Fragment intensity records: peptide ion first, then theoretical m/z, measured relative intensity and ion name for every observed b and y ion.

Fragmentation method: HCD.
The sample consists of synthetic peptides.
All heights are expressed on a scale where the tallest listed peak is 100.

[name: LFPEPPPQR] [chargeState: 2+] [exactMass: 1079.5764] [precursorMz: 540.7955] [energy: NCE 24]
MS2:
410.719 (100) = y7(2+)
594.336 (32) = y5
297.672 (26) = y5(2+)
820.431 (19) = y7
261.160 (7) = b2
484.253 (3) = y8(2+)
723.378 (2) = y6
487.255 (2) = b4
497.283 (1) = y4
358.213 (1) = b3
400.230 (1) = y3
175.119 (1) = y1
249.145 (1) = y4(2+)
362.193 (1) = y6(2+)
584.308 (1) = b5
//

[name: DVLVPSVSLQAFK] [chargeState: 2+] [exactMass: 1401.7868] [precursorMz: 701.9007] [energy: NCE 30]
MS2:
976.546 (100) = y9
328.187 (75) = b3
215.103 (38) = b2
488.777 (19) = y9(2+)
427.255 (12) = b4
1075.615 (6) = y10
879.493 (6) = y8
693.393 (5) = y6
147.113 (4) = y1
493.277 (4) = y4
792.461 (4) = y7
538.311 (4) = y10(2+)
1188.699 (3) = y11
//

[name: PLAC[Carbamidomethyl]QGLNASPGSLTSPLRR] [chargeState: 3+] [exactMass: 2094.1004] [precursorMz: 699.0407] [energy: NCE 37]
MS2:
942.989 (100) = y18(2+)
763.426 (82) = y15(2+)
211.144 (80) = b2
175.119 (70) = y1
907.471 (56) = y17(2+)
827.455 (40) = y16(2+)
282.181 (37) = b3
999.531 (36) = y19(2+)
542.317 (36) = y10(2+)
678.373 (26) = y13(2+)
621.352 (23) = y12(2+)
734.915 (17) = y14(2+)
585.833 (16) = y11(2+)
442.212 (10) = b4
//

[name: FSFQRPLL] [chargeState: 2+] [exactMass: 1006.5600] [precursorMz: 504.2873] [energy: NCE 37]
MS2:
860.499 (100) = y7
773.467 (92) = y6
626.398 (67) = y5
498.340 (39) = y4
235.108 (37) = b2
342.239 (28) = y3
132.102 (12) = y1
666.336 (6) = b5
245.186 (5) = y2
333.672 (4) = b5(2+)
387.237 (3) = y6(2+)
382.198 (2) = b6(2+)
876.473 (2) = b7
763.389 (1) = b6
510.235 (1) = b4
//

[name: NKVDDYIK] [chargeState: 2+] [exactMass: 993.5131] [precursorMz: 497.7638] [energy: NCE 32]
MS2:
752.383 (100) = y6
147.113 (93) = y1
653.314 (47) = y5
440.742 (44) = y7(2+)
243.145 (41) = b2
260.197 (36) = y2
423.260 (34) = y3
342.214 (28) = b3
538.287 (22) = y4
735.331 (16) = b6
572.267 (14) = b5
457.241 (7) = b4
848.415 (5) = b7
880.477 (5) = y7
286.637 (1) = b5(2+)
368.169 (1) = b6(2+)
376.695 (1) = y6(2+)
//

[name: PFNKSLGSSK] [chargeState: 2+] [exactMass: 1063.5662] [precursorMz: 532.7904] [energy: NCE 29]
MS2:
820.452 (100) = y8
484.264 (52) = y9(2+)
578.314 (50) = y6
967.521 (46) = y9
245.128 (36) = b2
147.113 (26) = y1
359.171 (20) = b3
378.198 (16) = y4
410.730 (16) = y8(2+)
234.145 (15) = y2
487.266 (14) = b4
491.282 (13) = y5
//

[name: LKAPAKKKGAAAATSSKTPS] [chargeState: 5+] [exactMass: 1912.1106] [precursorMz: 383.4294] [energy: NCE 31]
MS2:
203.103 (100) = y2
379.249 (53) = b12(3+)
242.186 (48) = b2
313.223 (32) = b3
304.150 (32) = y3
106.050 (24) = y1
402.928 (21) = b13(3+)
519.277 (14) = y5
432.245 (14) = y4
568.369 (12) = b12(2+)
355.569 (9) = b11(3+)
603.888 (7) = b13(2+)
532.851 (6) = b11(2+)
260.142 (4) = y5(2+)
606.309 (4) = y6
303.658 (4) = y6(2+)
497.332 (3) = b10(2+)
436.610 (2) = b14(3+)
805.491 (2) = b17(2+)
425.219 (1) = y9(2+)
289.204 (1) = b8(3+)
654.411 (1) = b14(2+)
496.256 (1) = y11(2+)
331.890 (1) = b10(3+)
697.928 (1) = b15(2+)
609.408 (1) = b6
305.208 (1) = b6(2+)
410.276 (1) = b4
241.160 (1) = b5(2+)
205.642 (1) = b4(2+)
//

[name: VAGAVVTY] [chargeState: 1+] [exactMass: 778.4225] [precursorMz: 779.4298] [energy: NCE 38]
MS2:
299.171 (100) = b4
228.134 (74) = b3
398.240 (17) = b5
171.113 (16) = b2
283.129 (11) = y2
182.081 (4) = y1
497.308 (1) = b6
//